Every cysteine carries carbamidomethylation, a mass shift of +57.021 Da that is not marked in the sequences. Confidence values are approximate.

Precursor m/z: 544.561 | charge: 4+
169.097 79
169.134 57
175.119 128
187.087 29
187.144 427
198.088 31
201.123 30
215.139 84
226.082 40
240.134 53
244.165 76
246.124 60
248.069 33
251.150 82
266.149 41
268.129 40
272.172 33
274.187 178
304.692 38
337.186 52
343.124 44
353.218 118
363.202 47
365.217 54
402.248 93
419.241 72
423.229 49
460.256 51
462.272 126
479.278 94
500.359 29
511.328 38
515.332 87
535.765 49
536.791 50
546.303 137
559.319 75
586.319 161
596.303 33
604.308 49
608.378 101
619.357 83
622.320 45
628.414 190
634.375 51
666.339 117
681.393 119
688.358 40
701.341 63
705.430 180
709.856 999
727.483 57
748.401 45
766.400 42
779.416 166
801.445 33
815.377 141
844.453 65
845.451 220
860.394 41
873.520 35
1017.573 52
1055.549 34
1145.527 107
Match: LKAEPAAPPAAPSTPAPPPAVPK
ID confidence: probable, 90%
Modified residues: none; Calculated monoisotopic mass: 2174.2099 Da; Intensity explained: 14%; Backbone bonds with an ion: 7 of 22; Source protein: Protein PRRC2A (PRRC2A, P48634); Protein's organism: Homo sapiens; Observed mass: 2174.215 Da; Stretches of unproven order: L1-A7, P8-A11, P12-T14, P15-A16, P19-V21, P22-K23
Interpreted peaks: 244.165 is y2, 304.692 is y6^2+, 353.218 is y7^2+, 479.278 is y10-NH3^2+, 511.328 is y5, 608.378 is y6, 681.393 is b7, 705.430 is y7, 873.520 is y9, 1017.573 is b11

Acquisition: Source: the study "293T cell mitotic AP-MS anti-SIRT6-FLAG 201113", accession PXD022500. Material from Homo sapiens was analysed. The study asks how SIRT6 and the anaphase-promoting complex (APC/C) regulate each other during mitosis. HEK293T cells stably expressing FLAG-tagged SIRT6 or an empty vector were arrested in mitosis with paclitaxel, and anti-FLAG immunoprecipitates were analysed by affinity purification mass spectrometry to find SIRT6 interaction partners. Sample conditions: strain: HEK293T; material: cells; treatment: paclitaxel (mitotic arrest); time: mitosis; medium: DMEM with 10% fetal bovine serum; extract: anti-FLAG immunoprecipitation, in-gel digest. The digest was prepared with trypsin. The spectra come from Q Exactive HF, and fragmentation was by HCD.